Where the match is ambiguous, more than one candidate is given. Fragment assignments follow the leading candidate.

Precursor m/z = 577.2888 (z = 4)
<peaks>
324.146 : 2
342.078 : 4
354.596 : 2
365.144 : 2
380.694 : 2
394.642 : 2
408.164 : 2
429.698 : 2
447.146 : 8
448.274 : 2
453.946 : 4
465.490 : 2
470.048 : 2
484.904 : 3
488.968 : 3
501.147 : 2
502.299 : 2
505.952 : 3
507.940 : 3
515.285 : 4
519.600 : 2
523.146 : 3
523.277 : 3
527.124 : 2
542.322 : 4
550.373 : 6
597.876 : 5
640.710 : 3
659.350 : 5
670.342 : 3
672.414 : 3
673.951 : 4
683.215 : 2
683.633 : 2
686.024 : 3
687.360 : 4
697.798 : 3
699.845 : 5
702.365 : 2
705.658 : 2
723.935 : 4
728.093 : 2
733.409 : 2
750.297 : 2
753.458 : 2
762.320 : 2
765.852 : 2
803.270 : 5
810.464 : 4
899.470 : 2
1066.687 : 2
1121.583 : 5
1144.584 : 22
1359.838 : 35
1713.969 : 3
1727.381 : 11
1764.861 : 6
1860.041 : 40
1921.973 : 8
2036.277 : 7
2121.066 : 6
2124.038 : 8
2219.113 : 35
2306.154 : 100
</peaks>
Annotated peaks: 550.373 (y4) | 1359.838 (y12) | 453.946 (y12+++) | 723.935 (y13++ +S) | 1860.041 (y18) | 2219.113 (y21 +PM(+15.99)D) | 447.146 (b4) | 803.270 (b8) | 2124.038 (b21-NH3) | 2306.154 (precursor)
Peptide candidates:
1. SPM(+15.99)DPGSDGSPGKSPSKKKKKF, probable, 90%
PTMs: oxidation on M3
Molecular formula: C99H164N28O33S
Precursor mass error: -20.6 ppm
Explained intensity: 56%
Backbone bonds with an ion: 6 of 21
From protein: Alpha-adducin (Add1, Q63028)
Position in protein: 699-720

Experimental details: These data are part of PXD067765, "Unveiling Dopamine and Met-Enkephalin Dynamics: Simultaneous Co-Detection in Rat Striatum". Species: Rattus norvegicus. Undigested sample; no protease applied. Data were collected on timsTOF Pro 2.